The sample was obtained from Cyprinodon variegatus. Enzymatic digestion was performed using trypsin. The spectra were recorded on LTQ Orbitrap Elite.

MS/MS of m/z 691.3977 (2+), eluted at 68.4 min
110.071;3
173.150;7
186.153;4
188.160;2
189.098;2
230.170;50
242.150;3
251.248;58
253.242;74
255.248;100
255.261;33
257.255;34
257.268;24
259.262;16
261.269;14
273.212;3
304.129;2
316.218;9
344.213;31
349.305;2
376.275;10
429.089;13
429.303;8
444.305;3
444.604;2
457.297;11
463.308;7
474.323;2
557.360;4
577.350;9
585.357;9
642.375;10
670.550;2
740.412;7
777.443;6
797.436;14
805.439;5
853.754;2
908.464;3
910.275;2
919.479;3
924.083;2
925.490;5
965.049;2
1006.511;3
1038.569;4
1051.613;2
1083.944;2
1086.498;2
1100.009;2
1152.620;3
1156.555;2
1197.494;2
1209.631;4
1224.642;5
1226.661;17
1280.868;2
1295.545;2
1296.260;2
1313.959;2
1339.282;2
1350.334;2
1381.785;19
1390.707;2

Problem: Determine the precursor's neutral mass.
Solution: M = (m/z − 1.00728) × 2 = 1380.781 Da.

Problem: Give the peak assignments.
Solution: y1 at 376.275, y2 at 463.308, y3 at 577.350, y4 at 740.412, y5 at 797.436, y6 at 925.490, y7 at 1038.569, b1 at 344.213, b2 at 457.297, b3 at 585.357, b4 at 642.375, b5 at 805.439, b6 at 919.479, b7 at 1006.511, y6-NH3 at 908.464, a1 at 316.218, a2 at 429.303, a3 at 557.360, a5 at 777.443, precursor at 1381.785, tag ion at 230.170

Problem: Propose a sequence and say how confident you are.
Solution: {"[+229.1629]-NLQGYNSK[+229.1629]": 0.99}

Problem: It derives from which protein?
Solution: Glutathione S-transferase rho (A0A3Q2E7J5), residues 72 to 79; it is shared, with other genes numbering 2.

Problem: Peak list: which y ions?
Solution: y1, y2, y3, y4, y5, y6 and y7.

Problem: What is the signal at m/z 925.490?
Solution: The peak at m/z 925.490 comes from y6, that is, the last 6 residues (QGYNSK), charge 1+.